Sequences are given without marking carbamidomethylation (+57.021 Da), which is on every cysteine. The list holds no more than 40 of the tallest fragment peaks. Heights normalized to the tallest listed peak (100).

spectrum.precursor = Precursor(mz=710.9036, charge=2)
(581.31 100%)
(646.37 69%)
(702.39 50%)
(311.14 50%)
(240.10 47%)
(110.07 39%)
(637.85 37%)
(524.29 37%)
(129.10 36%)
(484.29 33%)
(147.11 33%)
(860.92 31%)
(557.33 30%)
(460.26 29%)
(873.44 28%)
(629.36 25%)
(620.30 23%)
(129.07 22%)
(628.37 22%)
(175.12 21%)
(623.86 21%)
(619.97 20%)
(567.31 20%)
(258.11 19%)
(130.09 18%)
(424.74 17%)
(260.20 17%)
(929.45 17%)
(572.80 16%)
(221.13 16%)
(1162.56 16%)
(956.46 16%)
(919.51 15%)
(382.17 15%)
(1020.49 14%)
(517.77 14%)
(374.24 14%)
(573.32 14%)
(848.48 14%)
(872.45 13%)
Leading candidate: RLVDLNHAQNIK
Match probability: 99%
Competing matches: none
Modified residues: none; Calculated mass: 1419.7946 Da; Error: -1.4 ppm; Share of listed intensity explained: 52%; Cleavages seen: 6 of 11; From protein: DNA-directed RNA polymerase subunit beta' (rpoC, Q0RRS9); Protein's organism: Frankia alni; Observed mass: 1419.793 Da
Matched peaks:
(581.31 100%) (b10 2+)
(646.37 69%) (?)
(702.39 50%) (precursor-NH3 2+)
(311.14 50%) (?)
(240.10 47%) (?)
(110.07 39%) (imm. H)
(637.85 37%) (b11 2+)
(524.29 37%) (b9 2+)
(129.10 36%) (y1-H2O)
(484.29 33%) (b4)
(147.11 33%) (y1)
(860.92 31%) (?)
(557.33 30%) (?)
(460.26 29%) (b8 2+)
(873.44 28%) (?)
(629.36 25%) (?)
(620.30 23%) (?)
(129.07 22%) (?)
(628.37 22%) (?)
(175.12 21%) (?)
(623.86 21%) (y11-H2O 2+)
(619.97 20%) (?)
(567.31 20%) (y10-H2O 2+)
(258.11 19%) (?)
(130.09 18%) (y1-NH3)
(424.74 17%) (b7 2+)
(260.20 17%) (y2)
(929.45 17%) (?)
(572.80 16%) (b10-NH3 2+)
(221.13 16%) (?)
(1162.56 16%) (?)
(956.46 16%) (?)
(919.51 15%) (b8)
(382.17 15%) (?)
(1020.49 14%) (?)
(517.77 14%) (y9-H2O 2+)
(374.24 14%) (y3)
(573.32 14%) (?)
(848.48 14%) (b7)
(872.45 13%) (?)

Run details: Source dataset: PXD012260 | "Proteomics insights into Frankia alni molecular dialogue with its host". Species of origin: Frankia alni ACN14a. Sample conditions: strain: ACN14a. For digestion, trypsin was used. Measurements were performed with Q Exactive as the instrument.